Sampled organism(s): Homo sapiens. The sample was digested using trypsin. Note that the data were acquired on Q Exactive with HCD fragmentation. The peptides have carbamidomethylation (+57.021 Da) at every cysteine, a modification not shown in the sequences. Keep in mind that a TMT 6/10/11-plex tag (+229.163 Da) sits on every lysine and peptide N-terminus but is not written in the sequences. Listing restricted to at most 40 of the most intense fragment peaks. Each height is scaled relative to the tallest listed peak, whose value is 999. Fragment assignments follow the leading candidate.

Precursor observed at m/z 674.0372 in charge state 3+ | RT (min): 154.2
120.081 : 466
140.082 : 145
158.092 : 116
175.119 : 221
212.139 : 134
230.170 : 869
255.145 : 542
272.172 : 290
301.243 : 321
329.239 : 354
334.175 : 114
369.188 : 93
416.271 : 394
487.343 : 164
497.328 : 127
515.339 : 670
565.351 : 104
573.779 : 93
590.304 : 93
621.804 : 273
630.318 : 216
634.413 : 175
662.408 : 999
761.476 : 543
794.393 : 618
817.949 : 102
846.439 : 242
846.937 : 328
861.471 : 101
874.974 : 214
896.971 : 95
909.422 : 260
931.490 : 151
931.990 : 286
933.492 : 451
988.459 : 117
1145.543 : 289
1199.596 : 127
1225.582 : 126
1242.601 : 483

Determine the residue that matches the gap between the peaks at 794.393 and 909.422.
The spacing comes out at 115.029. That corresponds to aspartate (D), residue mass 115.027.

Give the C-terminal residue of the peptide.
Arginine (R).

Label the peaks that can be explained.
175.119: y1 +R
272.172: y2 +P
590.304: y5 +FGN
369.188: y6^2+ +F
794.393: y7 +G
909.422: y8 +D
630.318: y11^2+ +PPR
846.439: y15^2+
329.239: b1 +V
416.271: b2 +S
515.339: b3 +V
662.408: b4 +F
761.476: b5 +V
817.949: b13^2+
874.974: b14^2+ +N
158.092: y1-NH3
255.145: y2-NH3
1145.543: y10-NH3
1242.601: y11-NH3
621.804: y11-NH3^2+
497.328: b3-H2O
301.243: a1
487.343: a3
634.413: a4
334.175: internal-SVF
120.081: F immonium
230.170: whole tag
846.937: y15^2+ isotope

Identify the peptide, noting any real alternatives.
VSVFVPPRDGFFGNPR
Estimated confidence: 99%

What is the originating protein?
Immunoglobulin heavy constant mu (IGHM, P01871), residues 113 to 128; it is shared, with other genes numbering 1.

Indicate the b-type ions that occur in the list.
b1, b2, b3, b4, b5, b13 and b14.

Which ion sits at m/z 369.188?
The m/z 369.188 peak is y6^2+, meaning the last 6 residues (FFGNPR), charge 2+.

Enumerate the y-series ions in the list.
y1, y2, y5, y6, y7, y8, y11 and y15.